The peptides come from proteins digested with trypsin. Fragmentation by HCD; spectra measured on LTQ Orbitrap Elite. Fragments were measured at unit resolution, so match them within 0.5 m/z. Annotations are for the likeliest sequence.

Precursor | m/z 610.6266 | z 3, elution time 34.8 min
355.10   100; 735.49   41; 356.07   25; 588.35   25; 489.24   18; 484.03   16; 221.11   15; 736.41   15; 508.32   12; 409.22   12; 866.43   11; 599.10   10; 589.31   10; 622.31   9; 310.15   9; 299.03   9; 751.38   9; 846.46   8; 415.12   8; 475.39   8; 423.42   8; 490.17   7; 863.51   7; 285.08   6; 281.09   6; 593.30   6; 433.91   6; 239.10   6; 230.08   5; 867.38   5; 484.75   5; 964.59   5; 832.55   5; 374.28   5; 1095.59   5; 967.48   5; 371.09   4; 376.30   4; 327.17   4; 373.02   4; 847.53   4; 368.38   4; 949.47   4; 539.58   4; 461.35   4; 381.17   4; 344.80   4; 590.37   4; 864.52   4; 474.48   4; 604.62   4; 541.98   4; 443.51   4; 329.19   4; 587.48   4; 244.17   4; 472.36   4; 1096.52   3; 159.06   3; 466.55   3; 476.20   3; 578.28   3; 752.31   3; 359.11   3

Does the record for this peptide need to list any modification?
No modifications to list.

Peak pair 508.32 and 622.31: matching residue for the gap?
Measured gap 113.99 versus residue mass 114.04: a match to asparagine (N).

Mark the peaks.
| m/z | ion |
|---|---|
| 374.28 | y3 +NIK |
| 489.24 | y4 +D |
| 588.35 | y5 +V |
| 735.49 | y6 +F |
| 863.51 | y7 +Q |
| 964.59 | y8 +T |
| 310.15 | b3 +GDH |
| 409.22 | b4 +V |
| 508.32 | b5 +V |
| 622.31 | b6 +N |
| 751.38 | b7 +E |
| 866.43 | b8 +D |
| 433.91 | b8^2+ |
| 967.48 | b9 +T |
| 484.03 | b9^2+ |
| 1095.59 | b10 +Q |
| 846.46 | y7-17 |
| 949.47 | b9-18 |
| 490.17 | y4 M+1 |
| 589.31 | y5 M+1 |
| 736.41 | y6 M+1 |
| 752.31 | b7 M+1 |
| 847.53 | y7-17 M+1 |
| 864.52 | y7 M+1 |
| 867.38 | b8 M+1 |
| 1096.52 | b10 M+1 |

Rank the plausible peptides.
1. GDHVVNEDTQFVDNIK (very high)

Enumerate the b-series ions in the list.
b3, b4, b5, b6, b7, b8, b9 and b10.

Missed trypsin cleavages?
No missed cleavages.

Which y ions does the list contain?
y3, y4, y5, y6, y7 and y8.